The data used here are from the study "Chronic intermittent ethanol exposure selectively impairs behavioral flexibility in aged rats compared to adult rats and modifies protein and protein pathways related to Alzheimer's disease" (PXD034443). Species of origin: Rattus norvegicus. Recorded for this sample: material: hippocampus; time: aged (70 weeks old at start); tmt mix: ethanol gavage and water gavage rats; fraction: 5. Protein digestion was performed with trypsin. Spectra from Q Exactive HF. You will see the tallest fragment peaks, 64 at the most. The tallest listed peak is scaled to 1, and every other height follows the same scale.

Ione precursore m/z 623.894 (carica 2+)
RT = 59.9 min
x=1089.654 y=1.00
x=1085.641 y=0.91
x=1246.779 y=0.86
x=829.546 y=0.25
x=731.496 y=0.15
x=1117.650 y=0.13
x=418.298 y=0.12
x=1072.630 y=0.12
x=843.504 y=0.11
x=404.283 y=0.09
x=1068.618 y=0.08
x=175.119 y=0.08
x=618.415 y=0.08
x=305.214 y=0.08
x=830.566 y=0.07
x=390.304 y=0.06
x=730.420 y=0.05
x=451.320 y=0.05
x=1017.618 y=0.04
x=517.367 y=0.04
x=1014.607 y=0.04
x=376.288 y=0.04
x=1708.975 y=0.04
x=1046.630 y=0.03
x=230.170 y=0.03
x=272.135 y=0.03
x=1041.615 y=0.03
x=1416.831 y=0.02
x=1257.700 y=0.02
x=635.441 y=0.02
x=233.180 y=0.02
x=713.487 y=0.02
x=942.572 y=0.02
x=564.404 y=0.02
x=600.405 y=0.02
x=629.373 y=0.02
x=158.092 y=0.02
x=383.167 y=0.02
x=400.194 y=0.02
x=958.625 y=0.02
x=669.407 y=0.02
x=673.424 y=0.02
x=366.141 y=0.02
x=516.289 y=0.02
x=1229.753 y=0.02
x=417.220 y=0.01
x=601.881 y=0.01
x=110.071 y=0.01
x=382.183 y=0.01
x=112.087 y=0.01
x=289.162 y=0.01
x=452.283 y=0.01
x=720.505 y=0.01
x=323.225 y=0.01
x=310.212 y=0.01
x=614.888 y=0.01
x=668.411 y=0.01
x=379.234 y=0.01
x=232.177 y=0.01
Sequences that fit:
1. (tmtpro)-VITLVQNR [99%]
Formula: C49[13C]7H100N14[15N]2O15 | Calculated monoisotopic mass: 1245.7730 Da | Backbone bonds with an ion: 7 of 7 | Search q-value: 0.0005 | Taxon: Rattus norvegicus | Measured neutral mass: 1245.773 Da | Order not fixed by the main ion series: none
Matched peaks:
175.119,y1
289.162,y2
417.220,y3
516.289,y4
629.373,y5
730.420,y6
843.504,y7
404.283,b1
517.367,b2
618.415,b3
731.496,b4
830.566,b5
958.625,b6
158.092,y1-NH3
272.135,y2-NH3
400.194,y3-NH3
600.405,b3-H2O
713.487,b4-H2O
376.288,a1
614.888,p-H2O++
1246.779,p
112.087,imm(R-NH3)
305.214,tag ion